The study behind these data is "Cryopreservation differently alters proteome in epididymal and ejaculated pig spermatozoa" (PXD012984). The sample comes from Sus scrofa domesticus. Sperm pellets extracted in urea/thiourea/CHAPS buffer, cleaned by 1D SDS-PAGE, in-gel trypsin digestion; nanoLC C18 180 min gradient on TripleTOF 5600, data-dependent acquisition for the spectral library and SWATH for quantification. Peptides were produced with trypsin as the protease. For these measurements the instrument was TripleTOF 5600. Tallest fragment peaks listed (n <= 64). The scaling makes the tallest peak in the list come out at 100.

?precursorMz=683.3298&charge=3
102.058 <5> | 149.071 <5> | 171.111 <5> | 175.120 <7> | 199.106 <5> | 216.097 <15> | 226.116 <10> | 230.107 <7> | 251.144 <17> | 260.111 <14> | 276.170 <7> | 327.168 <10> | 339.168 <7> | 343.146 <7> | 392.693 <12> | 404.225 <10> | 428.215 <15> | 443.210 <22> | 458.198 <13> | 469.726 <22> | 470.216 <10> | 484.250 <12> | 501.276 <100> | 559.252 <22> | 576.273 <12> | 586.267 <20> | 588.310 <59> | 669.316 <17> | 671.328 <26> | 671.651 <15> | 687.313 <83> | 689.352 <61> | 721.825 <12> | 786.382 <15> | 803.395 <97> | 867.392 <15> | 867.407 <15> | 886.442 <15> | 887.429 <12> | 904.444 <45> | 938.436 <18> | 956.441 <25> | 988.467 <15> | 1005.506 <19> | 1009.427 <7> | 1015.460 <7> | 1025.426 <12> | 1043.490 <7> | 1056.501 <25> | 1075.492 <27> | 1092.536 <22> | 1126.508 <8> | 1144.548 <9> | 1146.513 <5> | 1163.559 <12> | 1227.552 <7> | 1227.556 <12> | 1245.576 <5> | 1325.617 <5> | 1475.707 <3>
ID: TPTQMQPTASTTNTSPQTR
Certainty: 95%
Competing matches: n/a
Mods: none
Elemental formula: C82H138N26O33S
Mass error: +1.7 ppm
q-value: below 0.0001
Residues the ladder does not order: T1-P2, T3-Q4, P7-T8
Peaks accounted for: 171.111 is a2; 175.120 is y1; 199.106 is b2; 216.097 is internal TN; 226.116 is internal QP; 251.144 is y4^2; 276.170 is y2; 327.168 is internal PTQ; 404.225 is y3; 428.215 is b4; 484.250 is y4-NH3; 501.276 is y4; 559.252 is b5; 586.267 is internal PTQMQ; 588.310 is y5; 687.313 is b6; 689.352 is y6; 786.382 is y7-NH3; 803.395 is y7; 867.407 is b8-H2O; 886.442 is y8-H2O; 887.429 is y8-NH3; 904.444 is y8; 938.436 is b9-H2O; 956.441 is b9; 988.467 is y9-NH3; 1005.506 is y9; 1043.490 is b10; 1075.492 is y10-NH3; 1092.536 is y10; 1126.508 is b11-H2O; 1144.548 is b11; 1163.559 is y11; 1227.556 is b12-H2O; 1245.576 is b12